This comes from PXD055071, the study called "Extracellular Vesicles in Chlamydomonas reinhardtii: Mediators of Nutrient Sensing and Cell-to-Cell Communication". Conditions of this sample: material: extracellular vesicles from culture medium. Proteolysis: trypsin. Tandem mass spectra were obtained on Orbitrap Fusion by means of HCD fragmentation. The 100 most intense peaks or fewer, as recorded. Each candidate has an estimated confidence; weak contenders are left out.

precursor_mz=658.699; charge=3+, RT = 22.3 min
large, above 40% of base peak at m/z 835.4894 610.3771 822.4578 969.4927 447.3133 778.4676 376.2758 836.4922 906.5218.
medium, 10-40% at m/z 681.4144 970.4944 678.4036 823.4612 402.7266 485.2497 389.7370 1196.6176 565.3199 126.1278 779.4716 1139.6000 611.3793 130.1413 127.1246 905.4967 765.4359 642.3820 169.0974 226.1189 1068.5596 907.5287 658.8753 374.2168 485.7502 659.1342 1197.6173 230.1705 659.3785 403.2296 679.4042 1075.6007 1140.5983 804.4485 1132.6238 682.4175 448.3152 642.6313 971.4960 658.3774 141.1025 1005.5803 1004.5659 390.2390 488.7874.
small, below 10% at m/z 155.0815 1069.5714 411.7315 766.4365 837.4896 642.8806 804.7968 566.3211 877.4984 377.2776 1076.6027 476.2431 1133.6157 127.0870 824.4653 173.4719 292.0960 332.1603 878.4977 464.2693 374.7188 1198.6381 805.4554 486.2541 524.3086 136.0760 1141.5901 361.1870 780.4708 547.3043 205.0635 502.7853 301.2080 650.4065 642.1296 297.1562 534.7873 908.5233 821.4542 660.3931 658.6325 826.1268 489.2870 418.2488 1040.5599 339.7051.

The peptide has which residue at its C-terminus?
It is lysine (K).

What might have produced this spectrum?
[TMT6plex]-AYTISGM[Oxidation]VAGPAYAK[TMT6plex] - confident

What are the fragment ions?
tag reporter (126.1278), GP-CO internal (127.0870), tag reporter (127.1246), tag reporter (130.1413), imm(Y) (136.0760), PA-CO internal (141.1025), GP internal (155.0815), PA internal (169.0974), GM[Oxidation] internal (205.0635), AGP internal (226.1189), tag ion (230.1705), SGM[Oxidation] internal (292.0960), AGPA internal (297.1562), b1 (301.2080), PAY internal (332.1603), y1 (376.2758), y1+i (377.2776), y5^2 (389.7370), y5^2+i (390.2390), y6^2 (418.2488), y2 (447.3133), y2+i (448.3152), b2 (464.2693), b3-H2O (547.3043), b3 (565.3199), b3+i (566.3211), y3 (610.3771), y3+i (611.3793), a4 (650.4065), b4-H2O (660.3931), b4 (678.4036), b4+i (679.4042), y4 (681.4144), y4+i (682.4175), b5 (765.4359), b5+i (766.4365), y5 (778.4676), y5+i (779.4716), y5+2i (780.4708), b6-H2O (804.4485), b6-H2O+i (805.4554), b6 (822.4578), b6+i (823.4612), b6+2i (824.4653), y6 (835.4894), y6+i (836.4922), y6+2i (837.4896), b7-CH4SO (905.4967), y7 (906.5218), y7+i (907.5287), b7 (969.4927), b7+i (970.4944), b7+2i (971.4960), b8-CH4SO (1004.5659), a8 (1040.5599), b8 (1068.5596), b8+i (1069.5714), b9-CH4SO (1075.6007), b9-CH4SO+i (1076.6027), b10-CH4SO (1132.6238), b9 (1139.6000), b9+i (1140.5983), b10 (1196.6176), b10+i (1197.6173)

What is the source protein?
Mastigoneme-like protein (Q8LRM7), residues 1523 to 1537; number of other genes with the same peptide: 1.

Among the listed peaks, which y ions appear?
y1, y2, y3, y4, y5, y6 and y7.